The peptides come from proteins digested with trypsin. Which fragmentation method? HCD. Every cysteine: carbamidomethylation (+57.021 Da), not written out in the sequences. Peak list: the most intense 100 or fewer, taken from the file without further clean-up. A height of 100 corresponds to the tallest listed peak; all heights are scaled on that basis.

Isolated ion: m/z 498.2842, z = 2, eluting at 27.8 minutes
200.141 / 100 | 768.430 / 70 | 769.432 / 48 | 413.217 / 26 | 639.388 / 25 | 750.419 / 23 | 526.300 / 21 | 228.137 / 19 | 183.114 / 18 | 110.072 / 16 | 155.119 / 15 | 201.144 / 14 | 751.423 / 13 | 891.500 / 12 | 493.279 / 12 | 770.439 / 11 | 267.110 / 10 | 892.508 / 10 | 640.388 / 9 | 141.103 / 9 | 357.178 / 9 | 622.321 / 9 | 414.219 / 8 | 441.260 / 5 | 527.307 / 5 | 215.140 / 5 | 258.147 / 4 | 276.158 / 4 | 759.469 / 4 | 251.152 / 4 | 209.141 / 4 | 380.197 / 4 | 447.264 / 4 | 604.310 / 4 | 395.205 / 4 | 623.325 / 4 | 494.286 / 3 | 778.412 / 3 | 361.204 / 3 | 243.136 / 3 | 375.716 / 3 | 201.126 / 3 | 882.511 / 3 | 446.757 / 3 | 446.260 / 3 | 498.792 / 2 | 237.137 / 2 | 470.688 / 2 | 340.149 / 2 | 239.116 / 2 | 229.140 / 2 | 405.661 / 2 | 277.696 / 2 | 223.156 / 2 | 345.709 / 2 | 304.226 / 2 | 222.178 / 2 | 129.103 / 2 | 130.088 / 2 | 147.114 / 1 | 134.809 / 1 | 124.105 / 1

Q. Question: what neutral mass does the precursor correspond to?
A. With 1.00728 as the proton mass, (m/z − 1.00728) × 2 = 994.554 Da.

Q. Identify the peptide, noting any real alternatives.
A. NIEILHEK
Conf.: very strong

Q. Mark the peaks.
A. imm(H) = 110.07, y1-H2O+ = 129.10, y1-NH3+ = 130.09, y1+ = 147.11, a2+ = 200.14, a2+ isotope = 201.14, internal-IE-CO = 215.14, internal-LH-CO = 223.16, b2+ = 228.14, b2+ isotope = 229.14, internal-HE-CO = 239.12, internal-IE = 243.14, internal-LH = 251.15, y2-H2O+ = 258.15, internal-HE = 267.11, y2+ = 276.16, b3-NH3+ = 340.15, b3+ = 357.18, y6-H2O++ = 375.72, internal-LHE = 380.20, y3-H2O+ = 395.21, y3+ = 413.22, y3+ isotope = 414.22, y7++ = 441.26, internal-EILH = 493.28, internal-EILH isotope = 494.29, y4+ = 526.30, y4+ isotope = 527.31, y5+ = 639.39, y5+ isotope = 640.39, y6-H2O+ = 750.42, y6-H2O+ isotope = 751.42, y6+ = 768.43, y6+ isotope = 769.43, y6+ 2nd isotope = 770.44

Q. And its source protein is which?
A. Putative methyltransferase NSUN7 (NSUN7, Q8NE18), residues 346 to 353.